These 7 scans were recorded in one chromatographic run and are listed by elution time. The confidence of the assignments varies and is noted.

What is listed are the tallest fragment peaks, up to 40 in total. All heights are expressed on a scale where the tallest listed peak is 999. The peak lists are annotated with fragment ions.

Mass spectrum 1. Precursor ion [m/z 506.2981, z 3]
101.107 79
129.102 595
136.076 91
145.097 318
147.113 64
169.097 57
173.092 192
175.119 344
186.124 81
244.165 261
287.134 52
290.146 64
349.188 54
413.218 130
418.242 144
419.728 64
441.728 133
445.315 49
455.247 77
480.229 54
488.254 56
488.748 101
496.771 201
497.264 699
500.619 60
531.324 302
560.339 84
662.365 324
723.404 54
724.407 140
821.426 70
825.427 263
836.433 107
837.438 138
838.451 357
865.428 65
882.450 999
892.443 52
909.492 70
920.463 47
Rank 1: unassigned
Measured neutral mass: 1515.872 Da
Several fragments fit a peptide of similar m/z: KGYMLKDR (2+, m/z 505.78): 175.119 y(1), 186.124 b(2), 290.146 y(2), 349.188 b(3), 418.242 y(3), 480.229 b(4), 531.324 y(4), 662.365 y(5), 825.427 y(6), 836.433 b(7), 882.450 y(7)

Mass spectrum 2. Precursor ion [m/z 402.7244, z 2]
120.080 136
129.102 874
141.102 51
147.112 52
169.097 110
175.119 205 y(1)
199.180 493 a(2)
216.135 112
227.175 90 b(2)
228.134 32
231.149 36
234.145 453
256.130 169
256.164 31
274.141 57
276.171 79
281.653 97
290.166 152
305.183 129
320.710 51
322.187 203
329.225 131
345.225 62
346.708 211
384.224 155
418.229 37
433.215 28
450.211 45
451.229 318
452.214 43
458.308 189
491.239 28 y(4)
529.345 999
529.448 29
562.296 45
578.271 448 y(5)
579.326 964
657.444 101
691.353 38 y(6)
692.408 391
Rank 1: LISAMNR (prob. 70%)
Measured neutral mass: 803.434 Da

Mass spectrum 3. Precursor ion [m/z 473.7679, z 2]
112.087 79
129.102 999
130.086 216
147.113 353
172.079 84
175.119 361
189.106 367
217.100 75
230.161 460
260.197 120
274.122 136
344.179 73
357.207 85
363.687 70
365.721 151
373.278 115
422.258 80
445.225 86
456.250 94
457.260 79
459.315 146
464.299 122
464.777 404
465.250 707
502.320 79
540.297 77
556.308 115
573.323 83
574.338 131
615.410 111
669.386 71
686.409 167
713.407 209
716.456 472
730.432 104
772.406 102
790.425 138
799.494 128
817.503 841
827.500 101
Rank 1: unassigned
Measured neutral mass: 945.521 Da

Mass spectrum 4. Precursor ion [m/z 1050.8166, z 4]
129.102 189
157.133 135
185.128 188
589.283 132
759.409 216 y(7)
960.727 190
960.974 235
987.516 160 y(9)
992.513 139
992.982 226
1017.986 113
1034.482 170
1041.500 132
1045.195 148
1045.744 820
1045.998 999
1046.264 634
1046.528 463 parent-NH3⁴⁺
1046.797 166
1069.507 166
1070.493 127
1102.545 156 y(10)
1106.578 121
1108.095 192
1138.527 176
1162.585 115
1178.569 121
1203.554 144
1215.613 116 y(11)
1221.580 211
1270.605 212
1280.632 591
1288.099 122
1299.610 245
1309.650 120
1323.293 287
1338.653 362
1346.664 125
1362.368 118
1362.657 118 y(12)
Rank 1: AVENINKIIAPEVSGHDATLQPAIDKIM[Oxidation]IDLDGTPNKSR (prob. 55%)
Measured neutral mass: 4199.237 Da

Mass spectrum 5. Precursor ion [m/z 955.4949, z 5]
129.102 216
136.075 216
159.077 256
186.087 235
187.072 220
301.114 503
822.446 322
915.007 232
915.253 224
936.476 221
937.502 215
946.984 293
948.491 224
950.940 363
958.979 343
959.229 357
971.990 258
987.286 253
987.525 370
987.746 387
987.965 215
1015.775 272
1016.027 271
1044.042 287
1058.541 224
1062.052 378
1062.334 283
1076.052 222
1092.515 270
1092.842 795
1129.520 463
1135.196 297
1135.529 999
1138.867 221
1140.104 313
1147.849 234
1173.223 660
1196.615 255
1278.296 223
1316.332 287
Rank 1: no reliable match
Measured neutral mass: 4772.438 Da

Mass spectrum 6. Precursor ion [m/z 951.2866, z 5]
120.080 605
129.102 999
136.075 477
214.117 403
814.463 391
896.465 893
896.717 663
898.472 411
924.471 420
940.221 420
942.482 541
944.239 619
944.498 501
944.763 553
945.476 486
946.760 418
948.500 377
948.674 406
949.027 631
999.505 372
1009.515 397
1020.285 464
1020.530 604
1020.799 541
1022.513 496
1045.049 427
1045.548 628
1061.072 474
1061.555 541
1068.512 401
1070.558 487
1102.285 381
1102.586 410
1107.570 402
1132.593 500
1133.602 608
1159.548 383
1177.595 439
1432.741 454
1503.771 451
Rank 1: none found
Measured neutral mass: 4751.397 Da

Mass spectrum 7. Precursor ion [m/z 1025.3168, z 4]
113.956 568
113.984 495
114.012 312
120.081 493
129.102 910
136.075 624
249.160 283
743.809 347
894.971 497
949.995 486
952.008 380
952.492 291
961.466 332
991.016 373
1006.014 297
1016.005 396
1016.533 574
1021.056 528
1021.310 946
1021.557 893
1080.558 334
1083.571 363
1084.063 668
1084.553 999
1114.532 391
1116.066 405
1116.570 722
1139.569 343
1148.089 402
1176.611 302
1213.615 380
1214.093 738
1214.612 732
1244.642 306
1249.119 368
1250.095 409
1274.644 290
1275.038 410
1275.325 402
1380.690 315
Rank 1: unknown
Measured neutral mass: 4097.238 Da

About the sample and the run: In terms of species, the sample is from Akkermansia muciniphila ATCC BAA-835. Conditions of this sample: strain: MucT (ATCC BAA-835); material: cells; medium: basal medium; treatment: vehicle control; time: 12 h. The peptides result from digestion with trypsin. Note that the data were acquired on Orbitrap Exploris 480 with HCD fragmentation.